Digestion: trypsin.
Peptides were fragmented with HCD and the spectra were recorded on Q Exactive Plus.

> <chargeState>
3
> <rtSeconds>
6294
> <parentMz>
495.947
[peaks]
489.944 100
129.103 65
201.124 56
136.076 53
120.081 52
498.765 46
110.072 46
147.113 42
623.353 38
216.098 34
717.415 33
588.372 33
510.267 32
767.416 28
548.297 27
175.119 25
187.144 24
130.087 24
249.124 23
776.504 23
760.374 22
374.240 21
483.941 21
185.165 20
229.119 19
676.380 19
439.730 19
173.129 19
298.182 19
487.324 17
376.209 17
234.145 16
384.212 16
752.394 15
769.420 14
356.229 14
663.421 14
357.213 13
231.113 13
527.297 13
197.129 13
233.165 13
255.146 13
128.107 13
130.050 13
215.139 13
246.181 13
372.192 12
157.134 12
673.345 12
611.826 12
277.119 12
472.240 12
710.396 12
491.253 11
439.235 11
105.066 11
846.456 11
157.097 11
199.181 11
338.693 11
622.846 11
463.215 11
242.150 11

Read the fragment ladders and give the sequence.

Precursor record: m/z 495.947 | charge 3+ | neutral mass 1484.819 Da.

The y ladder begins at 19.018 (water plus a proton) and is read from the C-terminus:
y1 147.113: +128.095 = K
y2 246.181: +99.068 = V
y3 374.240: +128.059 = Q
y4 487.324: +113.084 = L/I
y5 588.372: +101.048 = T
y6 717.415: +129.043 = E
y7 846.456: +129.041 = E
From the final y ion to the full peptide (MH+): 639.37 = a gap, not read here

b series, N-terminal residue first, counted from a proton (1.007):
b2 242.150: +241.143 = a gap, perhaps L/I + Q
b4 527.297: +285.147 = a gap, perhaps E + R, or V + W
b6 769.420: +242.123 = a gap, perhaps E + L/I, or K + N

Across the two ladders, b 527.297 to the complement of y 846.456: 113.08 = L/I

Together the steps give (241.143 Da)(285.147 Da)LEETLQVK, with each open stretch written as its mass. L is written for L/I.

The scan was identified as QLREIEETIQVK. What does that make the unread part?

241.143: QL, 241.143 by calculation
285.147: RE, 285.144 by calculation
The whole peptide comes to 1484.820 Da, against 1484.819 measured.

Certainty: 99%
What each peak is: 129.103: y1-H2O, 130.087: y1-NH3, 147.113: y1, 242.150: b2, 246.181: y2, 255.146: b4-H2O^2, 356.229: y3-H2O, 357.213: y3-NH3, 374.240: y3, 376.209: b6-H2O^2, 472.240: internal-ETIQ, 487.324: y4, 489.944: precursor-H2O^3, 491.253: b8-H2O^2, 510.267: b4-NH3, 527.297: b4, 588.372: y5, 611.826: b10-H2O^2, 622.846: y10^2, 623.353: b5-NH3, 717.415: y6, 752.394: b6-NH3, 769.420: b6, 846.456: y7